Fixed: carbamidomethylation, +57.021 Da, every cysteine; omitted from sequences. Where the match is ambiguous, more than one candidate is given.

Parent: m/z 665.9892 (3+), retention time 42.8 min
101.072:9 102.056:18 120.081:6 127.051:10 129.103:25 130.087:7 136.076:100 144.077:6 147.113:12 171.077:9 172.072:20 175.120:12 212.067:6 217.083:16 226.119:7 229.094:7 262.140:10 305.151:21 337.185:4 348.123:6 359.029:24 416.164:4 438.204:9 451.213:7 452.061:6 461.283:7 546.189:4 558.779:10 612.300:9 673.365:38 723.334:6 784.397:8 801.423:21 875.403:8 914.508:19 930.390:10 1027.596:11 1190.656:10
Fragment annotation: y1 +K at 147.11, y4 +RSA at 461.28, y6 +PD at 673.37, y6^2 at 337.19, y7 +Q at 801.42, y8 +I at 914.51, y9 +L at 1027.60, y10 +Y at 1190.66, b2 +NG at 172.07, b3 +G at 229.09, y1-H2O at 129.10, y1-NH3 at 130.09, y7-NH3 at 784.40, b3-NH3 at 212.07, a2 at 144.08, SE internal at 217.08, QP internal at 226.12, SEM internal at 348.12, Imm-Q at 101.07, Imm-E at 102.06, Imm-Y at 136.08
Assignment: NGGETSEMYLIQPDRSAK, probability 0.99
Molecular formula: C83H134N24O31S | Calculated mass: 1994.9368 Da | Precursor mass error: +4.5 ppm | Protein match: Fibrinogen beta chain (FGB, F6PH38) | Species: Equus caballus | Precursor neutral mass: 1994.946 Da | Order not shown by the fragments: N1-G2, E4-M8, P13-D14, R15-A17

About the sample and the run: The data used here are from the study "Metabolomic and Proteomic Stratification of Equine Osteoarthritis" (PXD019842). The material is from Equus caballus. Conditions of this sample: material: synovial fluid; extract: ProteoMiner depleted. The digesting enzyme was trypsin. The mass spectrometer was Q Exactive.